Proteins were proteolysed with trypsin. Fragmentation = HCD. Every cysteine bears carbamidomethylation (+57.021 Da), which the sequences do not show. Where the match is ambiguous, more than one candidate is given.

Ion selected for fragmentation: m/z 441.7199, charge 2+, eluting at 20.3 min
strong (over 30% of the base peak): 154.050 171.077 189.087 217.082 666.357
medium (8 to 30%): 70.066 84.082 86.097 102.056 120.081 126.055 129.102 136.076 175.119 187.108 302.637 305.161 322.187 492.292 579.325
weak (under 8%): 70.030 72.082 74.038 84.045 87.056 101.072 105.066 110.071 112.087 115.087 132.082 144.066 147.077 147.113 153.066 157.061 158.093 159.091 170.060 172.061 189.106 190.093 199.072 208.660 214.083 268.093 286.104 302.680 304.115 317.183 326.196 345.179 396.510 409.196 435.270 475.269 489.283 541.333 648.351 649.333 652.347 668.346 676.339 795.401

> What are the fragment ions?
175.119 = y1, 322.187 = y2, 435.270 = y3, 492.292 = y4, 579.325 = y5, 666.357 = y6, 795.401 = y7, 217.082 = b2, 304.115 = b3, 158.093 = y1-NH3, 305.161 = y2-NH3, 475.269 = y4-NH3, 648.351 = y6-H2O, 649.333 = y6-NH3, 199.072 = b2-H2O, 286.104 = b3-H2O, 189.087 = a2, 345.179 = internal SSGL, 84.045 = E-H2O immonium, 86.097 = L/I immonium, 102.056 = E immonium, 112.087 = R-NH3 immonium, 120.081 = F immonium

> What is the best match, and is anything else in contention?
#1 SESSGLFR (0.99)

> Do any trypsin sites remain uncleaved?
None present.

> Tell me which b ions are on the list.
b2 and b3.

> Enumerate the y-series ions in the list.
y1, y2, y3, y4, y5, y6 and y7.